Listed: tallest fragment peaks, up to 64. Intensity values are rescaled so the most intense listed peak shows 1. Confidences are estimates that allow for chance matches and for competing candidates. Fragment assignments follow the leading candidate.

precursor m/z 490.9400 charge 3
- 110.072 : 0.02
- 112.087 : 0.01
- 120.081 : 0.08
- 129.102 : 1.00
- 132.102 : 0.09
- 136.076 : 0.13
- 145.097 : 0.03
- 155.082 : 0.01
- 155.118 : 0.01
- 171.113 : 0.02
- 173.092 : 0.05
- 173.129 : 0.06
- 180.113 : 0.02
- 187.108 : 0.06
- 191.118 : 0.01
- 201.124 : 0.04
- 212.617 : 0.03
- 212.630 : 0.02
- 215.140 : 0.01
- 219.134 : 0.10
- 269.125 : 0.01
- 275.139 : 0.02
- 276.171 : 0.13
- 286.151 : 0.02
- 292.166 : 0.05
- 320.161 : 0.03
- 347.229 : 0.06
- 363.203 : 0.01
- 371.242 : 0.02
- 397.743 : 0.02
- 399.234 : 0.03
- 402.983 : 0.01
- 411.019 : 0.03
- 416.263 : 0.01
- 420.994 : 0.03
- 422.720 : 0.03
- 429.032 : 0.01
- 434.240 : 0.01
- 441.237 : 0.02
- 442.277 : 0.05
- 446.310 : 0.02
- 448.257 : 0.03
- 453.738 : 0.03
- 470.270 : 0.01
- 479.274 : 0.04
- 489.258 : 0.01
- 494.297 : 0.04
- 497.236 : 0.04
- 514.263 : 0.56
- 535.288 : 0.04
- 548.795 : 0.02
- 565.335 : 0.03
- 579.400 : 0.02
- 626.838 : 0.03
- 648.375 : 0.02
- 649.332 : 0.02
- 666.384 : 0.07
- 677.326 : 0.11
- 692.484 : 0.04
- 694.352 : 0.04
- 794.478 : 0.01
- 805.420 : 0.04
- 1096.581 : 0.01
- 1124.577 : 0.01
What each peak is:
- 132.102: y1 +L
- 219.134: y2 +S
- 347.229: y3 +K
- 494.297: y4 +F
- 565.335: y5 +A
- 666.384: y6 +T
- 794.478: y7 +K
- 397.743: y7^2
- 479.274: y8^2 +Y
- 286.151: b2 +RE
- 399.234: b3 +I
- 514.263: b4 +D
- 677.326: b5 +Y
- 805.420: b6 +K
- 453.738: b7^2 +T
- 489.258: b8^2 +A
- 1124.577: b9 +F
- 626.838: b10^2 +K
- 201.124: y2-H2O
- 648.375: y6-H2O
- 470.270: y8-H2O^2
- 649.332: y11-NH3^2
- 269.125: b2-NH3
- 191.118: b3-H2O^2
- 497.236: b4-NH3
- 371.242: a3
- 1096.581: a9
- 145.097: int. TA-CO
- 155.082: int. TA-H2O
- 173.092: int. TA
- 276.171: int. FK
- 292.166: int. YK
- 320.161: int. TAF
- 363.203: int. FKS
- 434.240: int. AFKS
- 448.257: int. KTAF
- 112.087: R-NH3 immonium
- 120.081: F immonium
- 136.076: Y immonium
Candidate: REIDYKTAFKSL (confidence 99%)
Modifications: none; Precursor error: +7.0 ppm; Explained intensity: 55%; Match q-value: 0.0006; Source protein: Integrator complex subunit 8 (INTS8, Q75QN2); Protein's organism: Homo sapiens; Neutral mass: 1469.798 Da; Order not fixed by the main ion series: R1-E2

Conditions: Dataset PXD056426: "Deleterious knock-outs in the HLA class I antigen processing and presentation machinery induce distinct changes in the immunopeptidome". The origin of the sample is Homo sapiens. Sample conditions: strain: HAP1; material: cultured cells; extract: HLA class I immunopeptides (W6/32 immunoprecipitation). These peptides were analyzed without prior protease digestion. The peptide ions were fragmented by HCD; the mass spectrometer was Q Exactive HF.